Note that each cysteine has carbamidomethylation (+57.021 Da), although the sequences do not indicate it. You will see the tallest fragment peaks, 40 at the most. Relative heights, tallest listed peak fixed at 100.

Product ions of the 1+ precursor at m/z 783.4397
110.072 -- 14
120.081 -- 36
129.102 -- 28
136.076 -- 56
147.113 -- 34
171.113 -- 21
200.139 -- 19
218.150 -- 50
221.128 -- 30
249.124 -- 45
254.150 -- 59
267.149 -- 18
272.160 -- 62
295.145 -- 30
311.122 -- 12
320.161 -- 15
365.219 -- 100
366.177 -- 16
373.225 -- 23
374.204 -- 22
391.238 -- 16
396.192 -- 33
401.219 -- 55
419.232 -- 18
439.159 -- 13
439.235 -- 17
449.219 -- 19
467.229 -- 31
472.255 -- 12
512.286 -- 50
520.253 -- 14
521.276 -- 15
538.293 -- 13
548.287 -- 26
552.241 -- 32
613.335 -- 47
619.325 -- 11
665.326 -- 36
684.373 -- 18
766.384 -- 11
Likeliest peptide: LSAFAFK
Estimated probability: 75%
Not ruled out: LSAFFAK [15%]
Ions assigned for the leading candidate: {"y3+": 365.219, "b3+": 272.160, "b4-H2O+": 401.219, "y4+": 512.286, "immonium F": 120.081, "y1+": 147.113, "y1-H2O+": 129.102, "b4+": 419.232, "b5-H2O+": 472.255, "b6-H2O+": 619.325}

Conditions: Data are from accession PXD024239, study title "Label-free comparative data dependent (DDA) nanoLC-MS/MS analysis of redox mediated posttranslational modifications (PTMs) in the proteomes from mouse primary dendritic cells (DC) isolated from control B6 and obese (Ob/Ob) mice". Origin (species): Mus musculus. Splenic dendritic cells (Flt3-L expanded) lysed; reduced (TCEP), alkylated (iodoacetamide), digested with Lys-C, trypsin and Glu-C; C18 desalted. Easy nLC 1000, 120 min gradient, Q Exactive HF positive DDA top15 HCD; technical duplicates. Enzymatic digestion was performed using trypsin. Spectra from Q Exactive HF.